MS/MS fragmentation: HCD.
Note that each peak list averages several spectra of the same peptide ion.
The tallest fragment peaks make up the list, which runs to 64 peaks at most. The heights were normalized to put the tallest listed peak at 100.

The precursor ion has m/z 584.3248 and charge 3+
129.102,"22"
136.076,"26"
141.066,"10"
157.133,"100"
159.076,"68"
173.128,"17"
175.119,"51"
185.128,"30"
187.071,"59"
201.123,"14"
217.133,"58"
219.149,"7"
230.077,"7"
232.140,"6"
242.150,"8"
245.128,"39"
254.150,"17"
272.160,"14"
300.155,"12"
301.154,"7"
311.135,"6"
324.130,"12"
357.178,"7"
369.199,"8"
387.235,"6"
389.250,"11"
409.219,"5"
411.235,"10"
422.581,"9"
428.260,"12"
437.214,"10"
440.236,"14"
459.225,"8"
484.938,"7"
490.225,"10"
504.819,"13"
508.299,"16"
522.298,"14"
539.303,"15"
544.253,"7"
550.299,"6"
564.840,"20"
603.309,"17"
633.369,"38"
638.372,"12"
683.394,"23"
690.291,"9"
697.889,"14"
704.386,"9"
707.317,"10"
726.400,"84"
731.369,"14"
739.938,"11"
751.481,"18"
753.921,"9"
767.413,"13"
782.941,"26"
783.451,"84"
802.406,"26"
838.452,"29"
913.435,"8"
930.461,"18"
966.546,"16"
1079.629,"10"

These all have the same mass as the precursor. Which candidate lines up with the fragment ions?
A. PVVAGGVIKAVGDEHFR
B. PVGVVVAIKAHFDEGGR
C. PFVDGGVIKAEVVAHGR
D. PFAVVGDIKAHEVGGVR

Result: C, PFVDGGVIKAEVVAHGR.

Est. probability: 99%
Fragment matches: {"175.12": "y1", "217.13": "a2", "230.08": "DGG internal", "232.14": "y2", "245.13": "b2", "300.16": "AEV internal", "369.20": "y3", "440.24": "y4", "459.23": "b4", "539.30": "y5", "638.37": "y6", "704.39": "y14++", "753.92": "y15++", "767.41": "y7", "838.45": "y8", "966.55": "y9", "1079.63": "y10"}